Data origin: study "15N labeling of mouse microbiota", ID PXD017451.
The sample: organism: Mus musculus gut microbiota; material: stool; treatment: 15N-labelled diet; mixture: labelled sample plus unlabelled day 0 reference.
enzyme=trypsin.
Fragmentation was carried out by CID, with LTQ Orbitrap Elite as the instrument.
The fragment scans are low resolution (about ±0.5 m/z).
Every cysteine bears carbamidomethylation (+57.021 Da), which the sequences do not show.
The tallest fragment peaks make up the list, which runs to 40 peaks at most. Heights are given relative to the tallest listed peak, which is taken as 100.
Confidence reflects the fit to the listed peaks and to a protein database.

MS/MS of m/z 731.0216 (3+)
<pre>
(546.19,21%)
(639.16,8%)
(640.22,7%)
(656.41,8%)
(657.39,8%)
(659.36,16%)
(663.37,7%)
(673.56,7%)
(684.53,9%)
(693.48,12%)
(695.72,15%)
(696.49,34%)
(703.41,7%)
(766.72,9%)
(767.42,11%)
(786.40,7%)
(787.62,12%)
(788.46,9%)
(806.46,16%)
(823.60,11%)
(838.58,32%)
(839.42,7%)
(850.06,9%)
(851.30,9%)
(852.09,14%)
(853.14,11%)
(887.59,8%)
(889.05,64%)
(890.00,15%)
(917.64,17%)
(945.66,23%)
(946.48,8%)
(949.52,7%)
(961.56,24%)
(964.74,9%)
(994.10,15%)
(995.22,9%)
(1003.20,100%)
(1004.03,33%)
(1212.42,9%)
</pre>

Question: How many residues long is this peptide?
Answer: Residues: 20.

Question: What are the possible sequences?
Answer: SVDLTTDLHSMGQFIQDGAR (confidence 0.99)

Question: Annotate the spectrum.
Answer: y5 = 546.19, y6 = 659.36, b13-H2O++ = 684.53, b13++ = 693.48, b14++ = 766.72, y7 = 806.46, b15++ = 823.60, y15++ = 838.58, b16++ = 887.59, y16++ = 889.05, y17++ = 945.66, y18-H2O++ = 994.10, y18++ = 1003.20

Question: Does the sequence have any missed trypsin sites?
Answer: Missed sites: 0.

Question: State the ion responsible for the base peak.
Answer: mz=1003.20; ion=y18++; description=the last 18 residues (DLTTDLHSMGQFIQDGAR), charge 2+

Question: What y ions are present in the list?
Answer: y5, y6, y7, y15, y16, y17 and y18.

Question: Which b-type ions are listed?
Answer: b13, b14, b15 and b16.